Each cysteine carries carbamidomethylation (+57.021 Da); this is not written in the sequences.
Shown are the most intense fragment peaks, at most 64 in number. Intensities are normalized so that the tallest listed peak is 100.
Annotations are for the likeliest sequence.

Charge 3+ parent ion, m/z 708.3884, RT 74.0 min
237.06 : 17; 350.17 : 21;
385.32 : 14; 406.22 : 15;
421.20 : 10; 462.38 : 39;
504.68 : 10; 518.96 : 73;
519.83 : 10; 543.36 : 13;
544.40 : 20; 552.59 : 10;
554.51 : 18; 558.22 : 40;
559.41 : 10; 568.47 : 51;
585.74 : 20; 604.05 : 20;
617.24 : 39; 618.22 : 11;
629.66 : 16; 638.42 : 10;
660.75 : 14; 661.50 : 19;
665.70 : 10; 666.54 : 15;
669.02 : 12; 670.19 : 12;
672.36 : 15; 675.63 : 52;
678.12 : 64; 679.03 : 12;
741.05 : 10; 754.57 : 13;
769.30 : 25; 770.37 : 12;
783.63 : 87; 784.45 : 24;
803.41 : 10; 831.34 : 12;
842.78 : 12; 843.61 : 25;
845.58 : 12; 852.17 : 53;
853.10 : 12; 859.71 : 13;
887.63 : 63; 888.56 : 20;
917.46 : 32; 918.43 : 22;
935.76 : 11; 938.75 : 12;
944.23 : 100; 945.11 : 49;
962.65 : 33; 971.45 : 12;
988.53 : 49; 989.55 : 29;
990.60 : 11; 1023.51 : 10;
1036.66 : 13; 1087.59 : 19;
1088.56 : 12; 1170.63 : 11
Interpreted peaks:
237.06 → b2
350.17 → b3
385.32 → b7^2
406.22 → y4
421.20 → b4
462.38 → b9^2
518.96 → b10^2
543.36 → y5
544.40 → y10^2
558.22 → b5
559.41 → b5 iso1
568.47 → b11^2
604.05 → b12^2
629.66 → y12^2 or y18^3
660.75 → b13^2
675.63 → y19^3
678.12 → y13^2
769.30 → b7
770.37 → b7 iso1
783.63 → y15^2
803.41 → y7
852.17 → y16^2
859.71 → b16^2
887.63 → y17^2
917.46 → y8
918.43 → y8 iso1
938.75 → b18^2
944.23 → y18^2
971.45 → y9-NH3
988.53 → y9
989.55 → y9 iso1
1036.66 → b10
1087.59 → y10
1088.56 → y10 iso1
Assignment: VHLAHPNPGLVANLFHSATK
Reliability: 99%
Elemental formula: C97H151N29O25
Precursor mass error: -0.1 ppm
Explained intensity: 68%
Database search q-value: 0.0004
Protein's organism: Mesomycoplasma hyopneumoniae

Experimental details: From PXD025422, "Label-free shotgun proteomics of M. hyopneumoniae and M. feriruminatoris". Species in the dataset: Mesomycoplasma hyopneumoniae 232 and Mycoplasma feriruminatoris. Sample conditions: strain: 232; material: cells; medium: Hayflick medium without glucose with 0.5% sodium pyruvate; time: 48 h growth. Peptides were produced with trypsin as the protease. Acquisition details: instrument LTQ Orbitrap Velos, fragmentation CID. Fragment m/z values are accurate only to about 0.5.